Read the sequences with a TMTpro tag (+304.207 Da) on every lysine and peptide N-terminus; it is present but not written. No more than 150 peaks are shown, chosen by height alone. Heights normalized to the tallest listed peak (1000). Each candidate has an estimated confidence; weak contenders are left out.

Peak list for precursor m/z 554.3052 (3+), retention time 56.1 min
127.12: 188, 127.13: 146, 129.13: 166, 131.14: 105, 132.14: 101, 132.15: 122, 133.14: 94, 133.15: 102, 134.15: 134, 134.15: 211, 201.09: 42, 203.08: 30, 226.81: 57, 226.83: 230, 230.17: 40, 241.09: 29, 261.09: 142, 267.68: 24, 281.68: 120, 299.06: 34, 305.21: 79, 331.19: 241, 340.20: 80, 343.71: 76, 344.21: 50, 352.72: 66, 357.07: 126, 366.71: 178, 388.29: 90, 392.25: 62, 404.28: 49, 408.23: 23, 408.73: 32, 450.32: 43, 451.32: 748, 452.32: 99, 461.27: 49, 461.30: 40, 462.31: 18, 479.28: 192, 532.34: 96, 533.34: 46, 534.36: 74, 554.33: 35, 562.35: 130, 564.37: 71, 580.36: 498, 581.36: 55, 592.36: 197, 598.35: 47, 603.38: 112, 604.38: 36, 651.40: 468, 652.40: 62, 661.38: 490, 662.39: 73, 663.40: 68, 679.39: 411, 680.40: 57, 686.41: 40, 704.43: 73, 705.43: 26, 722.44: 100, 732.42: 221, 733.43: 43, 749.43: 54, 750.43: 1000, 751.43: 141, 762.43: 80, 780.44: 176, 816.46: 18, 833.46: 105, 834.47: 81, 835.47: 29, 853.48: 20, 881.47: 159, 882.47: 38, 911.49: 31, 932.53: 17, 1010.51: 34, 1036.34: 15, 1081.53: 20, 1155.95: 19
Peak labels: y1 +K at 451.32; y2 +E at 580.36; y3 +A at 651.40; y4 +E at 780.44; y5 +M at 911.49; b1 +S at 392.25; b2 +S at 479.28; b3 +L at 592.36; b4 +S at 679.39; b5 +A at 750.43; b6 +M at 881.47; b7 +E at 1010.51; y2-H2O at 562.35; y2-H2O^2+ at 281.68; y4-H2O at 762.43; b2-H2O at 461.27; b4-H2O at 661.38; b5-H2O at 732.42; a3 at 564.37; a5 at 722.44; a6 at 853.48; internal-EA at 201.09; internal-AM at 203.08; internal-ME at 261.09; tag ion at 305.21; tag reporter at 127.12; tag reporter at 127.13; tag reporter at 129.13; tag reporter at 131.14; tag reporter at 132.14; tag reporter at 132.15; tag reporter at 133.14; tag reporter at 133.15; tag reporter at 134.15; tag reporter at 134.15; y1 isotope at 452.32; y2 isotope at 581.36; y3 isotope at 652.40; b4-H2O isotope at 662.39; b4 isotope at 680.40; b5-H2O isotope at 733.43; b5 isotope at 751.43; b6 isotope at 882.47
Candidates, best first:
1. SSLSAMEAEK 99%
Mass error: -3.7 ppm | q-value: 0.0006 | Species: Bdellovibrio bacteriovorus | Neutral mass: 1659.894 Da | Order not shown by the fragments: none
Another precursor seems to contribute: VGAATEVEM[+15.9949]K (3+, m/z 553.65): b2 at 461.30; b3 at 532.34; y2 at 598.35; b4 at 603.38; b5 at 704.43; b6 at 833.46; b7 at 932.53

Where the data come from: organism=Bdellovibrio bacteriovorus HD100. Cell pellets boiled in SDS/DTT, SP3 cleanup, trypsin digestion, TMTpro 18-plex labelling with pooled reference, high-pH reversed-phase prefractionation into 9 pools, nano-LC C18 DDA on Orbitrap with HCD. The sample: strain: HD100 and K-12 MG1655; material: cell pellet; genotype: wild type; medium: Ca/HEPES buffer. Proteolysis was carried out with trypsin. Run on Orbitrap Fusion Lumos.